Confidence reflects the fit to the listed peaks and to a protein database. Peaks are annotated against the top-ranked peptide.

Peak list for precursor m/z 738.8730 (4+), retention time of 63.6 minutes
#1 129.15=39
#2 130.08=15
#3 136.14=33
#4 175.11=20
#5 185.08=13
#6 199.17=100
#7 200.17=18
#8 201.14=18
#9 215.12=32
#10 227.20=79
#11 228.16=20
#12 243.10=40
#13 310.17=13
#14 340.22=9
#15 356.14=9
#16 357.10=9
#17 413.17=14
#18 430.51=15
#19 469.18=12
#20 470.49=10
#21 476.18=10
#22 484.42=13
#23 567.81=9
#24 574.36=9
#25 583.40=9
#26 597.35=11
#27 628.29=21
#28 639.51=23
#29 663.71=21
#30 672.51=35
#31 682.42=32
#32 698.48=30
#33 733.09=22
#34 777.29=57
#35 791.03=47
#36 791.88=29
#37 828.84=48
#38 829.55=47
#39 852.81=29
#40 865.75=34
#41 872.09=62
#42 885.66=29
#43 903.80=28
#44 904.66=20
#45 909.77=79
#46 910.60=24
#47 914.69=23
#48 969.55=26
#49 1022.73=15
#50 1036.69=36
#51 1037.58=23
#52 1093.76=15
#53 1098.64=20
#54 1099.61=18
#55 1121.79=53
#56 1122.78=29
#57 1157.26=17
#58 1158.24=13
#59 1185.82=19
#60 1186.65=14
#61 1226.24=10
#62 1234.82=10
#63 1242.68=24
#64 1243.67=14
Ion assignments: 310.17 [y2] | 413.17 [y3] | 484.42 [y4] | 597.35 [y5] | 698.48 [y6] | 969.55 [y9] | 1098.64 [y10] | 852.81 [y15^2] | 1036.69 [y18^2] | 1121.79 [y20^2] | 1157.26 [y21^2] | 1185.82 [y22^2] | 1242.68 [y23^2] | 828.84 [y23^3] | 872.09 [y24^3] | 909.77 [y25^3] | 227.20 [b2] | 340.22 [b3] | 469.18 [b4] | 583.40 [b5] | 129.15 [y1-H2O] | 1226.24 [b23-H2O^2] | 199.17 [a2] | 136.14 [Imm-Y]
Candidate: LLLENGAGINTH[Oxidation]SNEFKESALTLACYK
Conf.: 65%
Other candidates: something unlisted, 35%
Observed mass: 2951.463 Da

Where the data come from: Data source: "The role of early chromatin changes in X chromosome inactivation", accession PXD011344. The sample is from Mus musculus. Recorded for this sample: strain: TX1072 female embryonic stem cell line or derived clone; material: embryonic stem cell nuclear extract; extract: anti-FLAG immunoprecipitation, on-bead digest. Proteins were digested with trypsin. Instrument and fragmentation method: Orbitrap Fusion, HCD. Fragment m/z values are accurate only to about 0.5.